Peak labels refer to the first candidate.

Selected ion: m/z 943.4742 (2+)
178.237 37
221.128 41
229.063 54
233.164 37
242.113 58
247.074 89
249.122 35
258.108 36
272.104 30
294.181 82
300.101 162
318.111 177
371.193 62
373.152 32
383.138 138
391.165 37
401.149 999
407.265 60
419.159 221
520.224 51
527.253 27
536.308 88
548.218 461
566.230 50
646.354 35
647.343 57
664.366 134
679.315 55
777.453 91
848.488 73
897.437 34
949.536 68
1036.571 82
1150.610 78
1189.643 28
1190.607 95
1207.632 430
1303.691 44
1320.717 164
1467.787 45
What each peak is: 294.181 = y2, 407.265 = y3, 536.308 = y4, 664.366 = y5, 777.453 = y6, 848.488 = y7, 949.536 = y8, 1036.571 = y9, 1150.610 = y10, 1207.632 = y11, 1320.717 = y12, 1467.787 = y13, 247.074 = b2, 318.111 = b3, 419.159 = b4, 566.230 = b5, 679.315 = b6, 646.354 = y5-H2O, 647.343 = y5-NH3, 1190.607 = y11-NH3, 1303.691 = y12-NH3, 229.063 = b2-H2O, 300.101 = b3-H2O, 401.149 = b4-H2O, 548.218 = b5-H2O, 391.165 = a4, 221.128 = int(TF-CO), 249.122 = int(TF), 258.108 = int(QE), 371.193 = int(IQE)
Leading candidate: [Formyl]-MSATFIGNSTAIQELFK [high, 90%]
Modifications: formylation on the N-terminus; Backbone bonds with an ion: 14 of 16; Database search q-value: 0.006; Measured neutral mass: 1884.934 Da; Residues whose order the peaks leave open: M1-S2, F16-K17

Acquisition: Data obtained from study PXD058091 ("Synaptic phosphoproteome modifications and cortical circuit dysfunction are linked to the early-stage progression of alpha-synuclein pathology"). Sample species: Mus musculus. Sample details: strain: C57; material: sensorimotor cortex homogenate; treatment: alpha-synuclein preformed fibrils; time: 3 months post-injection; extract: phosphopeptide enrichment (PolyMAC). Protein cleavage by trypsin. Which instrument and fragmentation? Orbitrap Fusion Lumos and HCD.